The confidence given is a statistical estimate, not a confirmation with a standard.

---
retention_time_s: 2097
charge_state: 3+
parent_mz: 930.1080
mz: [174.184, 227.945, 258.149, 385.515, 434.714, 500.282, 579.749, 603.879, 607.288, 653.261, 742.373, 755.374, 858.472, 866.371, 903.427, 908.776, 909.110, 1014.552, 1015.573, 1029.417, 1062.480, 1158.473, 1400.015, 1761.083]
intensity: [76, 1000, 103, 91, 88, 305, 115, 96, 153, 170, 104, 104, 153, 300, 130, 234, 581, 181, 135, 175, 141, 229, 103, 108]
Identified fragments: y4 500.282; y7 +KET 858.472; y9 +GV 1014.552; b5 607.288; b8 +SGD 866.371; b9 +Y 1029.417; b10 +E 1158.473; b10(2+) 579.749; b11(2+) +M[+15.9949] 653.261; y2-NH3 258.149; parent-CH4SO(3+) 908.776; parent-CH4SO(3+) M+1 909.110
Interpretation: RTGYESGDYEM[+15.9949]LGEGLGVKETPQQK
Estimated confidence: 90%
Modifications: oxidation on M11 | Calculated mass: 2787.3021 Da | Error: +0.0 ppm | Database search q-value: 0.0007 | Source protein: Dynactin subunit 2 (Dctn2, Q99KJ8) | Location: 78-102

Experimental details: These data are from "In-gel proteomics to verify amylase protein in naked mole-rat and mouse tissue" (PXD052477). Species listed for the study: Mus musculus and Heterocephalus glaber. Sample conditions: extract: in-gel tryptic digest. Protein digestion was performed with trypsin. The peptide ions were fragmented by HCD; the mass spectrometer was Orbitrap Exploris 480.